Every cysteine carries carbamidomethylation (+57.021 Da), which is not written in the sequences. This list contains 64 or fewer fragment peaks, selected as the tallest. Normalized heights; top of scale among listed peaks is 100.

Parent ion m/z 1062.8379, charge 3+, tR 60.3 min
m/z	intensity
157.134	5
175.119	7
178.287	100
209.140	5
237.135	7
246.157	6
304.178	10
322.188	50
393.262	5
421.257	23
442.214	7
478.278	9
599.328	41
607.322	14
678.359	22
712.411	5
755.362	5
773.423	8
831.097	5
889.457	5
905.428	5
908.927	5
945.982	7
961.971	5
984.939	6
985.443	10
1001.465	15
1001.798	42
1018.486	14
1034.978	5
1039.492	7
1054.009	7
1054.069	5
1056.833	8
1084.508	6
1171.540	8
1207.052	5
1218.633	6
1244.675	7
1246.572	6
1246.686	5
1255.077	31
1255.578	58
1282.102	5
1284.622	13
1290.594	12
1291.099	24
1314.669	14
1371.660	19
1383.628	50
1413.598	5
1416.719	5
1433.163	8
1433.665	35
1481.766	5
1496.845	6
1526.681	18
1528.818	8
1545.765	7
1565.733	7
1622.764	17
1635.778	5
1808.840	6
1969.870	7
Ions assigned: {"175.119": "y1 +R", "246.157": "y2 +A", "1171.540": "y9", "1284.622": "y10 +I", "1371.660": "y11 +S", "1565.733": "y13 +GH", "1622.764": "y14 +G", "1808.840": "y15 +W", "984.939": "y16^2 +C", "1255.077": "y21^2", "1290.594": "y22^2 +A", "1383.628": "y24^2 +GE", "1433.163": "y25^2 +V", "1001.465": "y26^3 +H", "322.188": "b3 +ALH", "421.257": "b4 +V", "478.278": "b5 +G", "607.322": "b6 +E", "678.359": "b7 +A", "889.457": "b9 +PN", "1218.633": "b12 +MVV", "1039.492": "y8-H2O", "1246.572": "y21-NH3^2", "304.178": "b3-H2O", "157.134": "a2", "393.262": "a4", "1056.833": "prec-H2O^3", "209.140": "int. HV-CO", "237.135": "int. HV", "442.214": "int. PNMV", "985.443": "y16^2 iso1", "1001.798": "y26^3 iso1", "1255.578": "y21^2 iso1", "1291.099": "y22^2 iso1"}
Candidate peptides:
- ALHVGEAPNMVVCWGGHSINENEYLYAR 0.99
Modified residues: only the fixed ones
Precursor mass error: +3.4 ppm
Bond coverage: 16 of 27
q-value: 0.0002
Organism: Escherichia coli
Measured neutral mass: 3185.492 Da
Residues the ladder does not order: A1-L2, P8-N9, M10-V12, G16-H17, N20-Y26

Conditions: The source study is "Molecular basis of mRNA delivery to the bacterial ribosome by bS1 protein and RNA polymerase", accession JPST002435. The sample under study is from Escherichia coli. Sample conditions: fraction: peptide SEC fraction 8. Proteolytic enzyme: trypsin. Note that the data were acquired on Orbitrap Fusion Lumos with HCD fragmentation.